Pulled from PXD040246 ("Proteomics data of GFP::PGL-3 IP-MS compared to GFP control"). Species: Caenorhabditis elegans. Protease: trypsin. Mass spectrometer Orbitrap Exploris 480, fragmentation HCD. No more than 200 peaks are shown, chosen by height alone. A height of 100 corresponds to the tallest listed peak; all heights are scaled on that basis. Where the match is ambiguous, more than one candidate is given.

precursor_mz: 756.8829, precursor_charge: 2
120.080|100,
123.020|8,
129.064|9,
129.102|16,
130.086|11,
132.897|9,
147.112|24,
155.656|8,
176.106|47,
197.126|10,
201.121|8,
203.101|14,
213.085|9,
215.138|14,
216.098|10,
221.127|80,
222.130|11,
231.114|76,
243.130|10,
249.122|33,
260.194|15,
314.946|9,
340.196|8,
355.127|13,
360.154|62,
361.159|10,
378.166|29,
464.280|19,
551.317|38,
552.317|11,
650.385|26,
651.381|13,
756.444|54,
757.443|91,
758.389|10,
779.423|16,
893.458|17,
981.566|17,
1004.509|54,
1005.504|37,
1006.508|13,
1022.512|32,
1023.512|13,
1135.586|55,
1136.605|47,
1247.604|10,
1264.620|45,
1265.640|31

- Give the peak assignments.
  m/z 120.080: immonium F
m/z 129.102: y1-H2O
m/z 130.086: y1-NH3
m/z 147.112: y1
m/z 215.138: int EI-CO
m/z 221.127: a2
m/z 222.130: a2 isotope
m/z 231.114: b2-H2O
m/z 243.130: int EI
m/z 249.122: b2
m/z 260.194: y2
m/z 360.154: b3-H2O
m/z 361.159: b3-H2O isotope
m/z 378.166: b3
m/z 464.280: y4
m/z 551.317: y5
m/z 552.317: y5 isotope
m/z 650.385: y6
m/z 779.423: y7
m/z 893.458: y8
m/z 1004.509: y9-H2O
m/z 1005.504: y9-H2O isotope
m/z 1006.508: y9-H2O 2nd isotope
m/z 1022.512: y9
m/z 1023.512: y9 isotope
m/z 1135.586: y10
m/z 1247.604: y11-NH3
m/z 1264.620: y11

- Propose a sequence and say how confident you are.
  FTEIT[+27.9949]NEVSGFIK
Confidence: 90%